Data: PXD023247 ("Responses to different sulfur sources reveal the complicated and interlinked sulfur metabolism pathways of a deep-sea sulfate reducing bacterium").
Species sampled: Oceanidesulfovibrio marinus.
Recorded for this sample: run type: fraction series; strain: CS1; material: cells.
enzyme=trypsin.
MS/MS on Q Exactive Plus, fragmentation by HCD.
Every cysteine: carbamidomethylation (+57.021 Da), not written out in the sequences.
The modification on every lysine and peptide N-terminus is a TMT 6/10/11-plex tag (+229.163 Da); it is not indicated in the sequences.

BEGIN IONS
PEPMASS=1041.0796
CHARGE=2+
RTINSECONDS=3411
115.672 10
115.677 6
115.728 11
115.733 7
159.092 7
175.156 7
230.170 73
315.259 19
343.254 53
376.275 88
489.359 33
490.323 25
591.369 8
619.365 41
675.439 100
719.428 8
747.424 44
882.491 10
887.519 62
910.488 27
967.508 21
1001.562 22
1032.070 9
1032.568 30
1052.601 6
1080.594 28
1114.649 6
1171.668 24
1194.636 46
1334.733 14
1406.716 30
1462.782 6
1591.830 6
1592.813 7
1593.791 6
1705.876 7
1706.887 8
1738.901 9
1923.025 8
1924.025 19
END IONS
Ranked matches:
- LFEQYGLNPDWLK (confidence 99%)
Modifications: only the fixed ones
Elemental formula: C94[13C]8H151N19[15N]2O25
Share of listed intensity explained: 91%
Bond coverage: 11 of 12
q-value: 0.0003
From protein: Helix-turn-helix transcriptional regulator (DQK91_01655, A0A6P1ZLK0)
Residues: 51-63
Species: Oceanidesulfovibrio marinus
Order not fixed by the main ion series: P9-D10
Peak identities: y1 (376.275), y2 (489.359), y3 (675.439), y5 (887.519), y6 (1001.562), y7 (1114.649), y8 (1171.668), y9 (1334.733), y10 (1462.782), y11 (1591.830), y12 (1738.901), b1 (343.254), b2 (490.323), b3 (619.365), b4 (747.424), b5 (910.488), b6 (967.508), b7 (1080.594), b8 (1194.636), b10 (1406.716), b12 (1705.876), a1 (315.259), a3 (591.369), a4 (719.428), a5 (882.491), a7 (1052.601), parent-H2O^2 (1032.070), parent-NH3^2 (1032.568), imm. W (159.092), whole tag (230.170), b12 M+1 (1706.887)